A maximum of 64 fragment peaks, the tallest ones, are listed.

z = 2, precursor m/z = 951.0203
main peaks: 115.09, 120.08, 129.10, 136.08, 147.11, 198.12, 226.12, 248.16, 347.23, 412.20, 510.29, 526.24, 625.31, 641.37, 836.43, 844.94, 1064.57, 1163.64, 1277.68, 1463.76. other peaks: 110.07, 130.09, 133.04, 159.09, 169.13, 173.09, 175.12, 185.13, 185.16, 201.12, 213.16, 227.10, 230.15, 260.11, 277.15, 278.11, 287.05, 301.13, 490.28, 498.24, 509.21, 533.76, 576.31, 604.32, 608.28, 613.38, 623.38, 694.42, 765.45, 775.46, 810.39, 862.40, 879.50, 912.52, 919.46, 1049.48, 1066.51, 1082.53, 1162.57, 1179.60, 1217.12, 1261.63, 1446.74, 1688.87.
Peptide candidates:
- VLPQWNVNANAALYVTK: almost certain, 99%
Calculated mass: 1900.0207 Da
Precursor error: +2.8 ppm
Matched intensity: 73%
Measured neutral mass: 1900.026 Da
Peptide ends: one end was not made by the enzyme
Order not shown by the fragments: V1-L2, P3-Q4, N8-A9
Peak assignments: 226.12 is int(PQ) | 844.94 is y15 2+ | 1463.76 is y13 | 1064.57 is y10 | 1277.68 is y12 | 248.16 is y2 | 1163.64 is y11 | 510.29 is y4 | 836.43 is y15-NH3 2+ | 136.08 is Y immonium | 198.12 is int(PQ-CO) | 129.10 is y1-H2O | 412.20 is int(PQW) | 625.31 is int(PQWNV) | 347.23 is y3 | 526.24 is int(PQWN) | 147.11 is y1 | 185.16 is a2 | 879.50 is y8 | 694.42 is y6 | 623.38 is y5 | 1688.87 is y15 | 185.13 is int(AL) | 765.45 is y7 | 213.16 is b2 | 130.09 is y1-NH3 | 159.09 is W immonium | 1446.74 is y13-NH3 | 201.12 is int(VT) | 301.13 is int(WN) | 277.15 is int(LY) | 1261.63 is b12-NH3 | 230.15 is y2-H2O

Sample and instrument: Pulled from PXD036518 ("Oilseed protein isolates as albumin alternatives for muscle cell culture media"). Sample conditions: organism: Brassica napus; material: rapeseed protein isolate; extract: alkaline extraction, acid precipitation, soluble at pH 7.2, ultrafiltration 3 kDa. Cleavage enzyme: trypsin. How were the spectra acquired? On Orbitrap Exploris 480, using HCD.